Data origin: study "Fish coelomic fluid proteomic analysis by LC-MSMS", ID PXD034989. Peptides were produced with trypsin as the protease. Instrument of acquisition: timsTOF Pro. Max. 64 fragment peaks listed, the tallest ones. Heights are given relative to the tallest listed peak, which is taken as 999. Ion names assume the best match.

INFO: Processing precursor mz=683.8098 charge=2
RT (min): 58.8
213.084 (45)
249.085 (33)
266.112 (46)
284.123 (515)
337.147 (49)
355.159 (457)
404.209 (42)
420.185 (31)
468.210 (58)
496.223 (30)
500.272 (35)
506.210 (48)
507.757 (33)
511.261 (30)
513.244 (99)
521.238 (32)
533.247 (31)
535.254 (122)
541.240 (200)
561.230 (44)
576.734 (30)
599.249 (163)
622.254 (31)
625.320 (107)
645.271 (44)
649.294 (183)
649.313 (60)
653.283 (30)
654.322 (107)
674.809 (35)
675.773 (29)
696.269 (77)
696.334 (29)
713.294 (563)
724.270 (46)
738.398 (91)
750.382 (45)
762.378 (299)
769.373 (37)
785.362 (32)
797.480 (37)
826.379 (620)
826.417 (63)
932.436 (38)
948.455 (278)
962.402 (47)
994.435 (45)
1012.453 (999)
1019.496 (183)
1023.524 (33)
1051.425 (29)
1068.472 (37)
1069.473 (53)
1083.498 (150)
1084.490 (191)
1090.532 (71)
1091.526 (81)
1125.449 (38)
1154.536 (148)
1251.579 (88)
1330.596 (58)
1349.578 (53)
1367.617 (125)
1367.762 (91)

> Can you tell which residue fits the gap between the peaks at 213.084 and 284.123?
Gap: 71.039 | Match: alanine (A) | Residue mass: 71.037

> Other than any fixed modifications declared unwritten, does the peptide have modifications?
Yes (oxidation on M9).

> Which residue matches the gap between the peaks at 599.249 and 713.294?
Measured gap 114.045 versus residue mass 114.043: a match to asparagine (N).

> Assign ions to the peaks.
468.210 y4 | 599.249 y5 | 713.294 y6 | 826.379 y7 | 1012.453 y8 | 1083.498 y9 | 1154.536 y10 | 1251.579 y11 | 213.084 b2 | 284.123 b3 | 355.159 b4 | 541.240 b5 | 654.322 b6 | 404.209 y4-CH4SO | 535.254 y5-CH4SO | 649.294 y6-CH4SO | 696.269 y6-NH3 | 762.378 y7-CH4SO | 948.455 y8-CH4SO | 994.435 y8-H2O | 1019.496 y9-CH4SO | 533.247 y9-H2O++ | 1090.532 y10-CH4SO | 266.112 b3-H2O | 337.147 b4-H2O | 1069.473 b10-CH4SO | 513.244 a5 | 674.809 precursor-H2O++ | 506.210 int LNMM[Oxidation] | 1091.526 y10-CH4SO isotope

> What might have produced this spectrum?
- DPAAWLNMM[Oxidation]SSK [very high, 98%]

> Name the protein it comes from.
DBH-like monooxygenase protein 2 homolog (LOC113120504, A0A6P6RLI1, Carassius auratus), residues 491 to 502 (shared; other genes: 1).

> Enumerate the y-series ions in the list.
y4, y5, y6, y7, y8, y9, y10 and y11.